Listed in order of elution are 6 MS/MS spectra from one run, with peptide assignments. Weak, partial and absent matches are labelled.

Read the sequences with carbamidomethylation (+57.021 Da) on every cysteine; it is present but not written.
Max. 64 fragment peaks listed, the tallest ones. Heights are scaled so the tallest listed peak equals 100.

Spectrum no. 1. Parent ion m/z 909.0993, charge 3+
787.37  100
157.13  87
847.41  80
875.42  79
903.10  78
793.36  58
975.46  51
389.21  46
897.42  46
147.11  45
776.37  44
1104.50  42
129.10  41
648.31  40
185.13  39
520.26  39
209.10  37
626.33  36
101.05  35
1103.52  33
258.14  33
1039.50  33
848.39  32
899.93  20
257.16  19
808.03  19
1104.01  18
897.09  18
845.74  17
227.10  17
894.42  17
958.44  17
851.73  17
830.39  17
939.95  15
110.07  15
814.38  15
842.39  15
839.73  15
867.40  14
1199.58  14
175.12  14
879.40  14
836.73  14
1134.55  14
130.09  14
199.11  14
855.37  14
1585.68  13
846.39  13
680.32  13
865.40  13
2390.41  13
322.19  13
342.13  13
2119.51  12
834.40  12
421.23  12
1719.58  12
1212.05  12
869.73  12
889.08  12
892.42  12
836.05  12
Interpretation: AEGLM[+15.9949]AADVTGKSDPFCVVELNNDR selected as M+1 (15%) or MFPREWCMAERIAVEFCHVTR (15%) or something else (70%)
More than one peptide fits the precursor and some of the fragments.
Ions assigned for the leading candidate: 175.12 (y1); 842.39 (y7-NH3); 875.42 (y15 2+); 903.10 (prec-NH3 3+); 975.46 (b10); 1104.01 (b21 2+); 1104.50 (b21 2+ 13C)

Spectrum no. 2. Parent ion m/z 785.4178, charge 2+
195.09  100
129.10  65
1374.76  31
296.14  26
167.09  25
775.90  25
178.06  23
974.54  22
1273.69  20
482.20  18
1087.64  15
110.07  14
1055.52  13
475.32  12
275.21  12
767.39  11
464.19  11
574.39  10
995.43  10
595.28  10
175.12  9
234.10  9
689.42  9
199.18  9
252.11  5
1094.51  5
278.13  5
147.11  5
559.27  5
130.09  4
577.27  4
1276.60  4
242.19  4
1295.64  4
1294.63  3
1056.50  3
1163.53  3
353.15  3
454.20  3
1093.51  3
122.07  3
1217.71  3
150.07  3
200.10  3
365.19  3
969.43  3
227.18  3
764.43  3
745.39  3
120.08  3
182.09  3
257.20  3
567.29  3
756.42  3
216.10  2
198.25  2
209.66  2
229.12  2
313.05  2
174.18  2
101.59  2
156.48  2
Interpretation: GHTGEIGLDDVSLKK selected as M+1 (99%)
Ions assigned: 110.07 (imm. H); 129.10 (y1-H2O); 130.09 (y1-NH3); 147.11 (y1); 167.09 (a2); 195.09 (b2); 229.12 (internal-LD); 242.19 (internal-LK); 257.20 (y2-H2O); 275.21 (y2); 278.13 (b3-H2O); 296.14 (b3); 353.15 (b4); 454.20 (a5); 464.19 (b5-H2O); 475.32 (y4); 482.20 (b5); 567.29 (a6); 574.39 (y5); 577.27 (b6-H2O); 595.28 (b6); 689.42 (y6); 775.90 (prec-H2O 2+); 974.54 (y9); 995.43 (b10); 1087.64 (y10); 1094.51 (b11); 1163.53 (b12-H2O); 1273.69 (y12); 1276.60 (b13-H2O); 1294.63 (b13); 1295.64 (b13 13C); 1374.76 (y13)

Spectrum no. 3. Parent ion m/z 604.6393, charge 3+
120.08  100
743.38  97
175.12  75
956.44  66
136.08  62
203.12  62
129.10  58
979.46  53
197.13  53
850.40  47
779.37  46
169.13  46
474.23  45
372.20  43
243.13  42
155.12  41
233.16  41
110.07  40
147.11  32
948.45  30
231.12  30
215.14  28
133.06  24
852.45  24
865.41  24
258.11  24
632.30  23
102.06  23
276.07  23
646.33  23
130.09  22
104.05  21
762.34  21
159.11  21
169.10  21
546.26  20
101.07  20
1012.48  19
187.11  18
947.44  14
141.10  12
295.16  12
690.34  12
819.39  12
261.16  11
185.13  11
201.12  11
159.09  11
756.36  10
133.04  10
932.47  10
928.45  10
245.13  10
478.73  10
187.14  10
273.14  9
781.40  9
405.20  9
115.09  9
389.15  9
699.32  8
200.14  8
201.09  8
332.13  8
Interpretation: GRP[+15.9949]GTP[+15.9949]GTAEIPGPP[+15.9949]GFR (35%) or something else (65%)
Ions assigned: 102.06 (imm. E); 120.08 (imm. F); 175.12 (y1); 295.16 (y5 2+); 372.20 (y7 2+); 405.20 (b9-H2O 2+); 478.73 (b10 2+); 646.33 (y6); 743.38 (y7); 756.36 (b8); 928.45 (a10); 956.44 (b10)

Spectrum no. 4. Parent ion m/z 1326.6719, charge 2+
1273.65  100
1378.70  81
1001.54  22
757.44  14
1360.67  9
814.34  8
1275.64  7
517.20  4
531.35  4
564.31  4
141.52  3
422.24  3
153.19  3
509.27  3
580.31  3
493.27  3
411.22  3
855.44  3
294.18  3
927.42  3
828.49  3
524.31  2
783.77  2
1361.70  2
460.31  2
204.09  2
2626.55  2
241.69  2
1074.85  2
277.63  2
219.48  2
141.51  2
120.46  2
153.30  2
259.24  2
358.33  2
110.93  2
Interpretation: none found

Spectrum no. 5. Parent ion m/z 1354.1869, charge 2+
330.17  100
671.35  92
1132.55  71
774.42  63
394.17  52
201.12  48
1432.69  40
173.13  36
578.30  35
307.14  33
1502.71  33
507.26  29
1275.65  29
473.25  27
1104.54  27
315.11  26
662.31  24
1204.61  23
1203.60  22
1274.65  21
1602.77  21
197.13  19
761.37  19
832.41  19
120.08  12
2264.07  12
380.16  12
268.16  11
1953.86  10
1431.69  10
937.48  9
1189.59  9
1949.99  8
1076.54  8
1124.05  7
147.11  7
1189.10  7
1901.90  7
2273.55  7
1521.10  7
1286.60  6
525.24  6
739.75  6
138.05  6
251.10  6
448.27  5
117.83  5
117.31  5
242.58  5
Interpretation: TVEIPGCPLHVAPYFSYPVALSCK selected as M+2 (99%)
Ions assigned: 120.08 (imm. F); 147.11 (y1); 173.13 (a2); 197.13 (internal-PV); 201.12 (b2); 251.10 (internal-SY); 268.16 (internal-IPG); 307.14 (y2); 315.11 (internal-PGC); 330.17 (b3); 394.17 (y3); 507.26 (y4); 578.30 (y5); 662.31 (internal-PGCPLH); 774.42 (y7); 832.41 (b15-H2O 2+); 937.48 (y8); 1104.54 (b10); 1274.65 (b12); 1275.65 (b12 13C); 1431.69 (y12); 1432.69 (y12 13C)

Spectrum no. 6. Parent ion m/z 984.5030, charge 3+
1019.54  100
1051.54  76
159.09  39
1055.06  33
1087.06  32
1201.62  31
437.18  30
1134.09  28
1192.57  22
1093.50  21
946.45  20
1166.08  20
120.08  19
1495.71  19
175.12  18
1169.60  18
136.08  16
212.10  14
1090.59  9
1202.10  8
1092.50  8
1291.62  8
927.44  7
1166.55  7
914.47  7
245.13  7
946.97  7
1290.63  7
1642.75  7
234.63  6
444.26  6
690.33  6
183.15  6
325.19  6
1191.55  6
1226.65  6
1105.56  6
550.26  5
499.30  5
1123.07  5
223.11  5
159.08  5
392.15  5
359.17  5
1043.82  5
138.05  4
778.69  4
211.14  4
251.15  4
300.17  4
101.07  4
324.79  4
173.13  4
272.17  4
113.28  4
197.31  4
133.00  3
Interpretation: unidentified

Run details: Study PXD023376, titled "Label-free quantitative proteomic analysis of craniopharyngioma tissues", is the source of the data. This sample is of Homo sapiens origin. Frozen tumor tissue digested with trypsin; label-free nanoLC-MS/MS on Ultimate 3000 RSLC with EASY-Spray C18 50 cm column coupled to Q Exactive Plus, data-dependent top-15 HCD acquisition. Sample conditions: material: tumor tissue; clinical group: adamantinomatous craniopharyngioma. Digest: trypsin. The instrument in this experiment was Q Exactive Plus; ions were fragmented by HCD.